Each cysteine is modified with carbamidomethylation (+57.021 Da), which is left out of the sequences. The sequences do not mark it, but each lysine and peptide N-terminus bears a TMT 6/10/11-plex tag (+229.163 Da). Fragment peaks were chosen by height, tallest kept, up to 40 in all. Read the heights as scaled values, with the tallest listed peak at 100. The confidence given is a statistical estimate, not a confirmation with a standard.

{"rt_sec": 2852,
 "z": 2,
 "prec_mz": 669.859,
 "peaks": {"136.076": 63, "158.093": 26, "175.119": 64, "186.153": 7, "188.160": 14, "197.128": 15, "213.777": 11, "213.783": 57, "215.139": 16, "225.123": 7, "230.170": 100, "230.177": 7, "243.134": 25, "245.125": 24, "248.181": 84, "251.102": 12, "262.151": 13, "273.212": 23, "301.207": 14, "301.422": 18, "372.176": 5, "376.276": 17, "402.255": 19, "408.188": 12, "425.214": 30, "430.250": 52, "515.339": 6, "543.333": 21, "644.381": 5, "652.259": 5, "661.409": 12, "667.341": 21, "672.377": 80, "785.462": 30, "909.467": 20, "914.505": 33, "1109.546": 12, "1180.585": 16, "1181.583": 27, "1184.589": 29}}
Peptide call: AEIELEYSR (99%)
Mods: only the fixed ones; Formula: C56[13C]4H96N13[15N]O20; Matched intensity: 69%; Cleavages seen: 8 of 8; Protein's organism: Mus musculus; Residues the ladder does not order: none
Ions assigned: imm(Y) at 136.076 | y1-NH3+ at 158.093 | y1+ at 175.119 | internal-EI-CO at 215.139 | internal-EI-H2O at 225.123 | intact tag at 230.170 | internal-EI at 243.134 | y2-NH3+ at 245.125 | internal-YS at 251.102 | y2+ at 262.151 | a1+ at 273.212 | b1+ at 301.207 | internal-EIE at 372.176 | a2+ at 402.255 | y3-NH3+ at 408.188 | y3+ at 425.214 | b2+ at 430.250 | a3+ at 515.339 | b3+ at 543.333 | a4+ at 644.381 | y5+ at 667.341 | b4+ at 672.377 | b5+ at 785.462 | y7+ at 909.467 | b6+ at 914.505

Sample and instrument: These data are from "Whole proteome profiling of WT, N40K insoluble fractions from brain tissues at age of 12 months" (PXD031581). Sample species: Mus musculus. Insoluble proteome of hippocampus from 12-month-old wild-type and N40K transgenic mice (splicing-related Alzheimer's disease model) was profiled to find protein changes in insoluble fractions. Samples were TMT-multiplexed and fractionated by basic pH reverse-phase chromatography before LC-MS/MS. Conditions of this sample: run type: fraction series; material: hippocampus; time: 12 months of age; extract: RIPA-insoluble fraction (8 M urea, 2% SDS); tmt mix: wild type and N40K transgenic; fraction: 25. Proteolytic enzyme: trypsin. Note that the data were acquired on Q Exactive HF with HCD fragmentation.